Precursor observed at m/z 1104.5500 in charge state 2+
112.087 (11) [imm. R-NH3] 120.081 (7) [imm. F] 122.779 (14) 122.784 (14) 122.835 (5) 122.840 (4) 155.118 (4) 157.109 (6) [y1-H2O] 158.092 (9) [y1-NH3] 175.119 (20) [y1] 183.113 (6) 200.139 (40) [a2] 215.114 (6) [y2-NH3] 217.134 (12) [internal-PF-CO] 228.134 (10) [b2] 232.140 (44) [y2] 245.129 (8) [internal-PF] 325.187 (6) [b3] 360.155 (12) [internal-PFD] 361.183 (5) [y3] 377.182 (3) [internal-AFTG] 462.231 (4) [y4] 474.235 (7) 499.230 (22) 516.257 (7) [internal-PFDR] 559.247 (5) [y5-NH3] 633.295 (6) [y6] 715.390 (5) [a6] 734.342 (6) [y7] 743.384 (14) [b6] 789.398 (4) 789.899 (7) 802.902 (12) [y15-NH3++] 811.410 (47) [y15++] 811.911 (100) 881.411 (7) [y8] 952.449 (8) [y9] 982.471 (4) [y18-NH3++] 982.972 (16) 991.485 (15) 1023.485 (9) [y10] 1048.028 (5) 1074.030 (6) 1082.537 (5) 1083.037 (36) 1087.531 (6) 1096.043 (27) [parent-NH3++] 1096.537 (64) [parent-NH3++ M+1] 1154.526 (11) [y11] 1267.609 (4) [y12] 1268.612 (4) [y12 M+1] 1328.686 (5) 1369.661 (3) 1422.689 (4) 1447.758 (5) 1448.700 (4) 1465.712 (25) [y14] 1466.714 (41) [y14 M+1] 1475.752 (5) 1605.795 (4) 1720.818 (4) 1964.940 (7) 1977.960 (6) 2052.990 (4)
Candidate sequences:
1. NLPFDRPTIMAAFTGNTEGR (prob. 99%)
Modified residues: none
Theoretical neutral mass: 2207.0793 Da
Matched intensity: 61%
Backbone bonds with an ion: 15 of 19
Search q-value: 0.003
Neutral mass: 2207.085 Da
Order not fixed by the main ion series: N1-L2, F4-D5, P7-T8, G15-N16

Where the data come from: Recorded for this sample: organism: Homo sapiens; influenza A virus; strain: A549; material: cells; fraction: F13. Protease used: trypsin. Fragment ions were generated by HCD.